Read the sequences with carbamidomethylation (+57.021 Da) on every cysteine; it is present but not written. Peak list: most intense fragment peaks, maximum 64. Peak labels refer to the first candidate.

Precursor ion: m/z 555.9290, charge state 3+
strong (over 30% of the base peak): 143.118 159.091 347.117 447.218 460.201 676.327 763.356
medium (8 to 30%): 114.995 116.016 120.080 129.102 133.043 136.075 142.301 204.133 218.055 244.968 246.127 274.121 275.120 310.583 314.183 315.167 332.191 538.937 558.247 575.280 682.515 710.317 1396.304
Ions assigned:
ion	m/z
y7	763.356
imm. W	159.091
b2	347.117
y6	676.327
y4	447.218
b3	460.201
y5-NH3	558.247
y3-NH3	315.167
imm. C(cam)	133.043
y3	332.191
y1-H2O	129.102
internal-CI	274.121
y2	204.133
internal-CI-CO	246.127
y5	575.280
y3-H2O	314.183
internal-CG	218.055
Potential peptides:
1. WCILCGISTQDQGK - confident
Modified residues: only the fixed ones; Molecular formula: C70H112N20O23S2; Calculated mass: 1664.7651 Da; Measured neutral mass: 1664.765 Da

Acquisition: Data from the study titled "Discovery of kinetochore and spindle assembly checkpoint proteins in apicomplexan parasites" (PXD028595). organism=Plasmodium berghei anka. Sample details: strain: ANKA; extract: immunoprecipitation (on-bead digest). Run on Q Exactive HF.